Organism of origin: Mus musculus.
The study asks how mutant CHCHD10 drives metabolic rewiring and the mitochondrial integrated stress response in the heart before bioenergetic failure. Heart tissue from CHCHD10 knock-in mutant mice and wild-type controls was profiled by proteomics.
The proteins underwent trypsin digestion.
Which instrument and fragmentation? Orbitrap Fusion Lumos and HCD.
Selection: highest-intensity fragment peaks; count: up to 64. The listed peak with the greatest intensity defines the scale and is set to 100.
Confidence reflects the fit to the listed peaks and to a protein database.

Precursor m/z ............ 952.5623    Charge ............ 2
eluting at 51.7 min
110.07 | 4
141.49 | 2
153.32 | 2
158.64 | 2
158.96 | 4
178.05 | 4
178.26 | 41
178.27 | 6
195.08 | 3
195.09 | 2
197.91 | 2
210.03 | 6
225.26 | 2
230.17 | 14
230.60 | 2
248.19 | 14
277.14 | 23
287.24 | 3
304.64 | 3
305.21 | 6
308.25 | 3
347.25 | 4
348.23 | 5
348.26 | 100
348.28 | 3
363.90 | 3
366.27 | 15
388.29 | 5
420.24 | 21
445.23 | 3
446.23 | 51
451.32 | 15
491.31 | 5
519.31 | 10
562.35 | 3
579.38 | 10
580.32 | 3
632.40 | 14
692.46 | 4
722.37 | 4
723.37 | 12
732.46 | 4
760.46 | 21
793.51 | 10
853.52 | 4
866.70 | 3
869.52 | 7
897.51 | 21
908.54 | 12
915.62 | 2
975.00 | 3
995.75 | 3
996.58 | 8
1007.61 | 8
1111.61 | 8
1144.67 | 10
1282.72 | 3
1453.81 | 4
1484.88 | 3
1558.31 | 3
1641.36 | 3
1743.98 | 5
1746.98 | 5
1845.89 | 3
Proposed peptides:
1) [TMTpro]-DVLQHVDTIQK[TMTpro], probability 99%
Mods: a TMTpro tag on the N-terminus and a TMTpro tag on K11
Share of listed intensity explained: 35%
Protein match: Monoglyceride lipase (Mgll, O35678)
Position in protein: 99-109
Annotated peaks:
- imm H, 110.07
- tag ion, 305.21
- b1, 420.24
- y1, 451.32
- a2, 491.31
- b2, 519.31
- y2-NH3, 562.35
- y2, 579.38
- b3, 632.40
- y3, 692.46
- a4, 732.46
- b4, 760.46
- y4, 793.51
- a5, 869.52
- b5, 897.51
- y5, 908.54
- b6, 996.58
- y6, 1007.61
- b7, 1111.61
- y7, 1144.67
- b10, 1453.81
- y10, 1484.88